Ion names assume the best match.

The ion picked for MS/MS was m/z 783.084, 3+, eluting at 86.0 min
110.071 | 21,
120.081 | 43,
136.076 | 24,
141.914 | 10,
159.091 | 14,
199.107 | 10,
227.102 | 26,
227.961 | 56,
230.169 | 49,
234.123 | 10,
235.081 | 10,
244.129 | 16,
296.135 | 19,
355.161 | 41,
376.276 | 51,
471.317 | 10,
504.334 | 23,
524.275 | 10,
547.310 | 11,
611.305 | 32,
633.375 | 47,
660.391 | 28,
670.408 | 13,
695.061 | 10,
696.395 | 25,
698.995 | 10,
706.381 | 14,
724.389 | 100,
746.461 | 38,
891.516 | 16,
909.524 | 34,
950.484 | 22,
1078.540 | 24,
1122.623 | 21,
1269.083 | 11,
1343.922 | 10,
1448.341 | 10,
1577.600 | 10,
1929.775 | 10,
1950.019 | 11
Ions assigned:
724.389,b4
376.276,y1
230.169,intact tag
633.375,y3
120.081,immonium F
355.161,internal PEQ
746.461,y4
909.524,y5
611.305,b3
660.391,b4-CH4SO
227.102,internal PE
696.395,a4
136.076,immonium Y
1078.540,b7
504.334,y2
950.484,b6
1122.623,y7
891.516,y5-H2O
706.381,b4-H2O
547.310,b3-CH4SO
199.107,internal PE-CO
524.275,b2
Rank 1: [TMT6plex]-FM[Oxidation]SIPEQFNVYLEQK[TMT6plex]
Confidence: high, 99%
Calculated mass: 2346.2336 Da; Matched intensity: 73%; Bond coverage: 11 of 14; Stretches of unproven order: F1-M2, P5-E6, N9-V10

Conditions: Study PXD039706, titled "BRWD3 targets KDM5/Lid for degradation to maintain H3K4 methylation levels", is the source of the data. Sample from Drosophila melanogaster. The protease used was trypsin. Acquired on Orbitrap Fusion with HCD.